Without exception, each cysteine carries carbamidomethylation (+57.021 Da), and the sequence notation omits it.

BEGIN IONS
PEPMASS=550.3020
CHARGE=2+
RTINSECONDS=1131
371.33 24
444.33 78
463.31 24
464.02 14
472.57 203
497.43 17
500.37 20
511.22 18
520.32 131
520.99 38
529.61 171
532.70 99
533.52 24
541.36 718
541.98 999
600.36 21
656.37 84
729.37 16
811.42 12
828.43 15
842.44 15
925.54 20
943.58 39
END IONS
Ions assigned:
- y(3), 371.33
- y(5), 656.37
- b(4), 444.33
- b(5), 600.36
- b(6), 729.37
- b(7), 828.43
- b(8), 925.54
- b(8)++, 463.31
- b(7)-NH3, 811.42
- parent-H2O++, 541.36
Match: TRADREVPR - 99%
Chemical formula: C44H78N18O15
Monoisotopic mass: 1098.5894 Da
Precursor error: +0.0 ppm
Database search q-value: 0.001
Precursor neutral mass: 1098.589 Da

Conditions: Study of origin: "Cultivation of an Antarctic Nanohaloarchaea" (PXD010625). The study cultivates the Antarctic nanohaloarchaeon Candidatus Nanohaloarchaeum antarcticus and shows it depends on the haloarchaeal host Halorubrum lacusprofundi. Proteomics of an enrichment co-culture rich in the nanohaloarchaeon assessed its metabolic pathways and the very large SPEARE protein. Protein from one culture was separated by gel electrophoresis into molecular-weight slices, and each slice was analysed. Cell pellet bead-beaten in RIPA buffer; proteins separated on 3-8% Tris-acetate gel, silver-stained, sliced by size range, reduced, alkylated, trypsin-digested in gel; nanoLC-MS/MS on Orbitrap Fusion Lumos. Sample details: run type: fraction series; organism: Candidatus Nanohaloarchaeum antarcticus with Halorubrum lacusprofundi (enrichment co-culture); material: cells (whole cell protein extract); extract: SDS-PAGE gel slice, in-gel trypsin digest; fraction: gel slice below 52 kDa. The digesting enzyme was trypsin. The peptides were measured on Orbitrap Fusion Lumos. Fragments were measured at unit resolution, so match them within 0.5 m/z.